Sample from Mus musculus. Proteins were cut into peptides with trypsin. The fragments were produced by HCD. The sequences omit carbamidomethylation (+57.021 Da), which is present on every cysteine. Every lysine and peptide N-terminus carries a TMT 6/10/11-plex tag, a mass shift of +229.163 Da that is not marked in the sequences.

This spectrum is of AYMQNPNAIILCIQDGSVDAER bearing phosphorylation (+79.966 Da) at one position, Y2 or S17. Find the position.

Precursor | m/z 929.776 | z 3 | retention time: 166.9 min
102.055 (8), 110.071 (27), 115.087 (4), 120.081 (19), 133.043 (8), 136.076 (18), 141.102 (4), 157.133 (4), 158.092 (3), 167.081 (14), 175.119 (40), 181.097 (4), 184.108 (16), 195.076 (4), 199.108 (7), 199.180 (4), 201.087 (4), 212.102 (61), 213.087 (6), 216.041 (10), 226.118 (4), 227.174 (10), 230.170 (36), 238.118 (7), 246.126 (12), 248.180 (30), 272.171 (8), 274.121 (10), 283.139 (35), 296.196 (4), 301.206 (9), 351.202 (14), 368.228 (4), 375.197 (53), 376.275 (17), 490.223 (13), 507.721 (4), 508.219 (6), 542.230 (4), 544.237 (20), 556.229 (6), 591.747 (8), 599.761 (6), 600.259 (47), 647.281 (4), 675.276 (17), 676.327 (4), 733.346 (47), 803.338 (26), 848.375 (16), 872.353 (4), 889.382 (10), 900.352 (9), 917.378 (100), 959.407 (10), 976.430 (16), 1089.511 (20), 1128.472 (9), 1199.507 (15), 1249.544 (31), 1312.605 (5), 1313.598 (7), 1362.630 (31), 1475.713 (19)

Fits Y2, not S17: y7+ at 733.346, b5+ at 917.378 and y11+ at 1249.544. The modification is on Y2: AY[Phospho]MQNPNAIILCIQDGSVDAER.

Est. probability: 99%
Annotated peaks: imm(E) (102.055); imm(C(cam)) (133.043); imm(Y) (136.076); y1-NH3+ (158.092); y1+ (175.119); int NP-CO (184.108); int II-CO (199.180); int AE (201.087); int NP (212.102); imm(Y(ph)) (216.041); int II (227.174); whole tag (230.170); int LC-CO (246.126); int LC (274.121); int PNA (283.139); b1+ (301.206); y3+ (375.197); y4+ (490.223); b2+ (544.237); a3+ (647.281); b3+ (675.276); y6+ (676.327); y7+ (733.346); b4+ (803.338); y8+ (848.375); a5+ (889.382); b5-NH3+ (900.352); b5+ (917.378); y9-NH3+ (959.407); y9+ (976.430); y10+ (1089.511); b7+ (1128.472); b8+ (1199.507); y11+ (1249.544); y12+ (1362.630); y13+ (1475.713)